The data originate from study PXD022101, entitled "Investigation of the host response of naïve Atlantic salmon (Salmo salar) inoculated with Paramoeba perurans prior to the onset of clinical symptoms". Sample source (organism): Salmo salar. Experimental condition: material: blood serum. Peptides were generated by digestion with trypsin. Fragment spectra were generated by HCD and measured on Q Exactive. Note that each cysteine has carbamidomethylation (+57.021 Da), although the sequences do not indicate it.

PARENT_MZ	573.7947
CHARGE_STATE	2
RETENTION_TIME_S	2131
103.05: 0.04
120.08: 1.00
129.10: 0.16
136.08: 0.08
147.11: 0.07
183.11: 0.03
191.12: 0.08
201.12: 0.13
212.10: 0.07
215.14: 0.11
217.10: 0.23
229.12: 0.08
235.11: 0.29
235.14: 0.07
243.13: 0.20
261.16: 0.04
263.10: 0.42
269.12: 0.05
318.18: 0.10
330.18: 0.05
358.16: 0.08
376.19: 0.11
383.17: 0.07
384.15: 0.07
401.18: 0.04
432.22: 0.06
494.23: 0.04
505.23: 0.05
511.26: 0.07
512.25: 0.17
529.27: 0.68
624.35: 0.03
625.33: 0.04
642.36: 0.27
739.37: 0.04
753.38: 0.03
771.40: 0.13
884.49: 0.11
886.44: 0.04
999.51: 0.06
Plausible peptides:
#1 FDLELPNGNK 99%
Modified residues: none; Share of listed intensity explained: 84%; Backbone bonds with an ion: 9 of 9; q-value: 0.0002; From protein: A disintegrin and metalloproteinase with thrombospondin motifs 13 (adamts13, A0A1S3NJZ7); Protein's organism: Salmo salar; Order not shown by the fragments: none
Peak identities: immonium F at 120.08, y1-H2O at 129.10, y1 at 147.11, DL-CO internal at 201.12, PN internal at 212.10, LE-CO internal at 215.14, DL internal at 229.12, a2 at 235.11, LE internal at 243.13, y2 at 261.16, b2 at 263.10, PNG internal at 269.12, y3 at 318.18, DLE internal at 358.16, b3 at 376.19, PNGN internal at 383.17, y4 at 432.22, b4 at 505.23, y5-NH3 at 512.25, y5 at 529.27, y6-NH3 at 625.33, y6 at 642.36, y7-H2O at 753.38, y7 at 771.40, y8 at 884.49, y9 at 999.51